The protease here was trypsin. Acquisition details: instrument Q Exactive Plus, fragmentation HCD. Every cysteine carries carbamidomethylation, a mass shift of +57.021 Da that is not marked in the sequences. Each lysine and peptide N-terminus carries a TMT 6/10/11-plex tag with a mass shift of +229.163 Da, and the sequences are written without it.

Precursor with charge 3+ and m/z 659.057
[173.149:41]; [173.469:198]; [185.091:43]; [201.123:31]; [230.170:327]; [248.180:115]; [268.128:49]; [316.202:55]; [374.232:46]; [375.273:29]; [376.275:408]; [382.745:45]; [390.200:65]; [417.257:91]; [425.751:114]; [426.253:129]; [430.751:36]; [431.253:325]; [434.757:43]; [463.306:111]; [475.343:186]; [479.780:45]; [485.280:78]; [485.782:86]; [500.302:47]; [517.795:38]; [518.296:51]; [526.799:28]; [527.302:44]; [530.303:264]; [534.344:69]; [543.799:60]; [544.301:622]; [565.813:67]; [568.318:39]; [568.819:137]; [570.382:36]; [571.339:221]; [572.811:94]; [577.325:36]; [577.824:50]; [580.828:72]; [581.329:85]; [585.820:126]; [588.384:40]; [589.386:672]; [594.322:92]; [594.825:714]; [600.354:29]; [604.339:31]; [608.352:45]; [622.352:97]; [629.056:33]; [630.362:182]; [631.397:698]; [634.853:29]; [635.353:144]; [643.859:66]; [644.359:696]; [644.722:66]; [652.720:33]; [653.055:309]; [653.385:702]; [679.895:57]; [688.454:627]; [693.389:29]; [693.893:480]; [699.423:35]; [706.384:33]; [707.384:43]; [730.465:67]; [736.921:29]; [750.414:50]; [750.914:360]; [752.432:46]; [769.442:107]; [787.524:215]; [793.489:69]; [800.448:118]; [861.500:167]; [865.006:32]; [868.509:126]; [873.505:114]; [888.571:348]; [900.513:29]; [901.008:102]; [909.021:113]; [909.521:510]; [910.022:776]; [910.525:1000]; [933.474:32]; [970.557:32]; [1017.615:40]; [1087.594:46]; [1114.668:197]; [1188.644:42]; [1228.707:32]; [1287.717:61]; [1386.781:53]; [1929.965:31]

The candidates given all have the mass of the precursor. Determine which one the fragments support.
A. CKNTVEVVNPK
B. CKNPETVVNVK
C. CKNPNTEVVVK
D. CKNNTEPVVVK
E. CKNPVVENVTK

The answer is B.

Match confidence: confident
Peak assignments:
- b6^2+, 594.825
- prec-17^3+, 653.385
- b7^2+, 644.359
- y3, 589.386
- y4, 688.454
- b5^2+, 544.301
- b8^2+, 693.893
- y1, 376.275
- b9^2+, 750.914
- y6, 888.571
- tag ion, 230.170
- b3^2+, 431.253
- prec-18^3+, 653.055
- y5, 787.524
- y8, 1114.668
- y2, 475.343
- b3, 861.500
- b7-18^2+, 635.353
- b6-18^2+, 585.820
- b10^2+, 800.448
- y10^2+, 793.489
- b1, 390.200
- b7, 1287.717
- b8, 1386.781
- y7-18^2+, 500.302
- b5, 1087.594
- b2^2+, 374.232
- b4^2+, 479.780
- b6, 1188.644
- y7, 1017.615
- y9, 1228.707
- int. TV, 201.123
Apparently also in the isolation window: QAAAPTVTTTAVPASK, charge 3, m/z 658.05; its peaks: y2 463.306, y3 534.344, b4 571.339, y4 631.397, y5 730.465, b6 769.442, b7 868.509